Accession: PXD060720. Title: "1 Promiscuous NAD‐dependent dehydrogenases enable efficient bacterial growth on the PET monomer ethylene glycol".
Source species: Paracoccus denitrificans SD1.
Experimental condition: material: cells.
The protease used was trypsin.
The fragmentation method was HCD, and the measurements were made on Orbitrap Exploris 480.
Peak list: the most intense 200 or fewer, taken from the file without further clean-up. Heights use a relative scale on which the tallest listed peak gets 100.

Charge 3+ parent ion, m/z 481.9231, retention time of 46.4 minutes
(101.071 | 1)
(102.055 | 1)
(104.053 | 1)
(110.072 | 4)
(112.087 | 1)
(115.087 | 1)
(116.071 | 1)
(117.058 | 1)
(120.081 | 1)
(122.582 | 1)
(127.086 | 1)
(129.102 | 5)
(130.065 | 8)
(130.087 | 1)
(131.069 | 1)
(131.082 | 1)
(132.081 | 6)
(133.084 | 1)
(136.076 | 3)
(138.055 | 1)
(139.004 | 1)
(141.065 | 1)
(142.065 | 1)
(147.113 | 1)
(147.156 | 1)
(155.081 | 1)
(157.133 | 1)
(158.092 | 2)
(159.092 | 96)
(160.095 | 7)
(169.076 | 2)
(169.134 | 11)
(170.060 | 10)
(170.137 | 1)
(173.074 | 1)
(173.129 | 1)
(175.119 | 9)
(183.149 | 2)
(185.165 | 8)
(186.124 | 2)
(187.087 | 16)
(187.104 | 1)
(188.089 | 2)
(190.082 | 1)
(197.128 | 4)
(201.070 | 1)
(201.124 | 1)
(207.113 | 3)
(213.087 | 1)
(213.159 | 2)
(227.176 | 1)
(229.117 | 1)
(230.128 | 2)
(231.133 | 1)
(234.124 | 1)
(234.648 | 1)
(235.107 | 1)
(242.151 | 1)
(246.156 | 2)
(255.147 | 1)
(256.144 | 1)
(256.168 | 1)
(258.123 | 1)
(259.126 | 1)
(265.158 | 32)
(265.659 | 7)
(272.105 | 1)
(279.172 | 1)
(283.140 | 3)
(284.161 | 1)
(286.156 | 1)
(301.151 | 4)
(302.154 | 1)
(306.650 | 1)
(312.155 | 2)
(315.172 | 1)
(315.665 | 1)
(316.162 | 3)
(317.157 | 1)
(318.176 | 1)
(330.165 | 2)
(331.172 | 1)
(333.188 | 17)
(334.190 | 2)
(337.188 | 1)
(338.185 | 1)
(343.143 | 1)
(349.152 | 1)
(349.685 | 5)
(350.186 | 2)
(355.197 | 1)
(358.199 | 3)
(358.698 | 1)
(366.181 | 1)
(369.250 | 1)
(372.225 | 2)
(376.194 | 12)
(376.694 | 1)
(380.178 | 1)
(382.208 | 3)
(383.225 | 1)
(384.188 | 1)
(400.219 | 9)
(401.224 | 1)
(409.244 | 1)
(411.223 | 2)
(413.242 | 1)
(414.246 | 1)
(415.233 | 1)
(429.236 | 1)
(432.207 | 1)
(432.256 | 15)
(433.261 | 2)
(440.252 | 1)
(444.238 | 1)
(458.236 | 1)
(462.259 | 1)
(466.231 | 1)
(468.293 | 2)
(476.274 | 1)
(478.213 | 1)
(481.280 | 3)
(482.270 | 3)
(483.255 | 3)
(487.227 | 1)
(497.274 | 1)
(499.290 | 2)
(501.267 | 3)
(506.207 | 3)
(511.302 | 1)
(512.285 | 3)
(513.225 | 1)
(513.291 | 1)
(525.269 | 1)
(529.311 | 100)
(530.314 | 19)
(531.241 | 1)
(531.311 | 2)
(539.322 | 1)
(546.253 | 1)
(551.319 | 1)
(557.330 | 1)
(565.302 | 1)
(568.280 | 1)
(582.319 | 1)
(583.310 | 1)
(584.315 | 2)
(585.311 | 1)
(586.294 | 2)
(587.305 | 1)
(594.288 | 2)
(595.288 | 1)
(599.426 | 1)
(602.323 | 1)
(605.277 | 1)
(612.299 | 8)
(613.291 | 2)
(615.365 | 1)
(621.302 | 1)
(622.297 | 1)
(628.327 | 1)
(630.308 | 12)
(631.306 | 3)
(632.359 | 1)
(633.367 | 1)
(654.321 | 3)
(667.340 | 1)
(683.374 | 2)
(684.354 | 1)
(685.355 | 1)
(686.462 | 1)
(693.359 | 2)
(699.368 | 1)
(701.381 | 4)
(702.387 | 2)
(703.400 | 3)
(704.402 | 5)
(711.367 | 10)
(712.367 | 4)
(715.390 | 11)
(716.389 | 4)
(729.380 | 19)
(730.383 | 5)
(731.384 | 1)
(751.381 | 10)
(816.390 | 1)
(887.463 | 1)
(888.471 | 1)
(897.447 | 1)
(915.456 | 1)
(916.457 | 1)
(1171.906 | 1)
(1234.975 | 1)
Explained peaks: 529.311 y5 | 159.092 immonium W | 265.158 y5++ | 530.314 y5 isotope | 729.380 b7 | 333.188 y3 | 432.256 y4 | 630.308 b6 | 715.390 y6 | 169.134 internal PV-CO | 711.367 b7-H2O | 175.119 y1 | 400.219 b4 | 612.299 b6-H2O | 265.659 y5++ isotope | 160.095 immonium W isotope | 730.383 b7 isotope | 349.685 y6-NH3++ | 716.389 y6 isotope | 301.151 b3 | 197.128 internal PV | 701.381 a7 | 712.367 b7-H2O isotope | 283.140 b3-H2O | 316.162 y3-NH3 | 631.306 b6 isotope | 512.285 y5-NH3 | 358.199 y6++ | 382.208 b4-H2O | 330.165 internal VET | 334.190 y3 isotope | 433.261 y4 isotope | 312.155 internal VET-H2O | 158.092 y1-NH3 | 702.387 a7 isotope | 372.225 a4 | 186.124 internal GK | 350.186 y6-NH3++ isotope | 246.156 y2 | 401.224 b4 isotope | 458.236 b8++ | 511.302 y5-H2O | 173.129 internal TV-CO | 355.197 internal PVSA | 284.161 internal PVS | 201.124 internal TV | 915.456 b8 | 916.457 b8 isotope | 429.236 internal VETV | 229.117 internal VE | 415.233 y4-NH3 | 112.087 immonium R-NH3 | 897.447 b8-H2O | 414.246 y4-H2O | 302.154 b3 isotope | 358.698 y6++ isotope | 513.291 y5-NH3 isotope | 887.463 a8 | 731.384 b7 2nd isotope | 888.471 a8 isotope | 170.137 internal PV-CO isotope | 286.156 internal VW | 102.055 immonium E | 306.650 b6-H2O++
Suggested sequence: N(+0.98)GKVETVWPVSAR - 98%
Error: -3.0 ppm; Bond coverage: 9 of 12; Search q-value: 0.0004; From protein: 3-hydroxy-D-aspartate aldolase (bhcC, A1B8Z1); Location: 371-383; Species: Paracoccus denitrificans; Observed mass: 1442.747 Da; Residues whose order the peaks leave open: N1-K3, E5-T6